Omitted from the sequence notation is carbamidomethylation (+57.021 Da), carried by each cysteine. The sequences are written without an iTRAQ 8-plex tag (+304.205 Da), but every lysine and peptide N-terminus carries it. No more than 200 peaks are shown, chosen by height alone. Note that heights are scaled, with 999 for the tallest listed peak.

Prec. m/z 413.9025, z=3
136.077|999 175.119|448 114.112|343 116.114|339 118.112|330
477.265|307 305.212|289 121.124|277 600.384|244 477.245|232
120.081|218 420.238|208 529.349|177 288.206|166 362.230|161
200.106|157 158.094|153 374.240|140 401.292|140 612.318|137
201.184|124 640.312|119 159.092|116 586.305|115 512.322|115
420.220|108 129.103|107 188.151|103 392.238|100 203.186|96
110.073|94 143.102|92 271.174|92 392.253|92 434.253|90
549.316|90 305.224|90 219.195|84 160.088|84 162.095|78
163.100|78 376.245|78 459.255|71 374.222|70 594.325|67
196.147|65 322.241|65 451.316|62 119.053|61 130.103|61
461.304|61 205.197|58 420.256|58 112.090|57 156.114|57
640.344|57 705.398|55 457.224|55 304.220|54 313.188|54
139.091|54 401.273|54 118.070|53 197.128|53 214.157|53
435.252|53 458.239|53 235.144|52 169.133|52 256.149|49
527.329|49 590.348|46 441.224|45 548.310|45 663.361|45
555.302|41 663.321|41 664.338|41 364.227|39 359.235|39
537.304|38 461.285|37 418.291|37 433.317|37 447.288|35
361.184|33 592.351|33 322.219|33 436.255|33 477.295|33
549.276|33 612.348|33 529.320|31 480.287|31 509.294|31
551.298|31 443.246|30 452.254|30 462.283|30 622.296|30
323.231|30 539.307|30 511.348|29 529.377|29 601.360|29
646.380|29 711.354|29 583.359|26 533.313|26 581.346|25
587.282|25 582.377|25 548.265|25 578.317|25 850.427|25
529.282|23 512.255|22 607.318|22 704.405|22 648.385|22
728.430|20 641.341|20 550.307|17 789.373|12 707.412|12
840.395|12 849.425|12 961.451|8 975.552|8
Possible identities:
#1 DGYAQILR (confidence 0.99)
PTMs: only the fixed ones; Chemical formula: C48[13C]7H90N15[15N]O16; Precursor mass error: -5.6 ppm; Bonds covered: 7 of 7; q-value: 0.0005; Source protein: Aconitate hydratase, mitochondrial (ACO2, A0ABI8ADN6); Protein's organism: Felis catus
Identified fragments: imm. Y = 136.077, y1+ = 175.119, reporter = 114.112, reporter = 116.114, reporter = 118.112, b2+ = 477.265, intact tag = 305.212, y5+ = 600.384, b1+ = 420.238, y4+ = 529.349, y2+ = 288.206, y1-NH3+ = 158.094, y3+ = 401.292, a3+ = 612.318, b3+ = 640.312, y4-NH3+ = 512.322, a1+ = 392.238, y2-NH3+ = 271.174, b2-H2O+ = 459.255, int AQI = 313.188, b4+ = 711.354, y5-NH3+ = 583.359

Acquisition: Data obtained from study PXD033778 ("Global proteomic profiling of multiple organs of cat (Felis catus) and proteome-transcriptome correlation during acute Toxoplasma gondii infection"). The sample was obtained from Felis catus. Experimental condition: time: 7 days post-infection. The digesting enzyme was trypsin. Instrument used: TripleTOF 5600.